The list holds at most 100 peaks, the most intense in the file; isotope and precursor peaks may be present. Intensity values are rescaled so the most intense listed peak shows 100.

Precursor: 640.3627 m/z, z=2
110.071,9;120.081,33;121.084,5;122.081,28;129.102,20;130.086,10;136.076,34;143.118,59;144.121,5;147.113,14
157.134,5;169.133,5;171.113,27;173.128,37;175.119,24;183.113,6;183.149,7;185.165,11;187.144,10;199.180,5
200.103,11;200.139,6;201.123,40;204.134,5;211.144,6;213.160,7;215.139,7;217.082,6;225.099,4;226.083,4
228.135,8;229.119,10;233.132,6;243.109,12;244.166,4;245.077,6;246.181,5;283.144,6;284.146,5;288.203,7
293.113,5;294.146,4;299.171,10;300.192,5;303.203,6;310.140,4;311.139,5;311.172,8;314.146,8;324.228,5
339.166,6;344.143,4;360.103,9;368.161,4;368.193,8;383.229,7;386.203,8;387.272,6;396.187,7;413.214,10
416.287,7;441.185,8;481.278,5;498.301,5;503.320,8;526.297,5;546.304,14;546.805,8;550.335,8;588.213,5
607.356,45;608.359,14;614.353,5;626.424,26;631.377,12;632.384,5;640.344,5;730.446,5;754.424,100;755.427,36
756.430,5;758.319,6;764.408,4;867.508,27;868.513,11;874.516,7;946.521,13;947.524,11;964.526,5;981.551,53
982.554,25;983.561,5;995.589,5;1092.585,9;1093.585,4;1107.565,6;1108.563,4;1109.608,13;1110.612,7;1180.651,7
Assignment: VAQNIFGYVLR, secure, 99%
Modifications: none; Formula: C60H94N16O15; Monoisotopic mass: 1278.7085 Da; Precursor mass error: +1.9 ppm; Bonds covered: 10 of 10; Source protein: DUF255 domain-containing protein (GQ588_02540, A0A857DHA1); Position in protein: 272-282; Species: Dehalobacter restrictus; Stretches of unproven order: none
Annotation:
ion	m/z
immonium F	120.081
immonium F 13C	121.084
immonium Y	136.076
a2	143.118
a2 13C	144.121
b2	171.113
y1	175.119
int VL-CO	185.165
int AQ	200.103
int NI-CO	200.139
int VL	213.160
int NI	228.135
int QN	243.109
y2	288.203
b3	299.171
int AQN	314.146
int FGY	368.161
y3	387.272
b4-NH3	396.187
b4	413.214
a5	498.301
b5	526.297
y4	550.335
y5	607.356
y5 13C	608.359
y6	754.424
y6 13C	755.427
y6 13C2	756.430
y7	867.508
y7 13C	868.513
y8-NH3	964.526
y8	981.551
y8 13C	982.554
y8 13C2	983.561
y9-NH3	1092.585
y9-NH3 13C	1093.585
y9	1109.608
y9 13C	1110.612
y10	1180.651

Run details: The sample was taken from Dehalobacter restrictus. Digestion protease: trypsin. How were the spectra acquired? On Orbitrap Exploris 480, using HCD.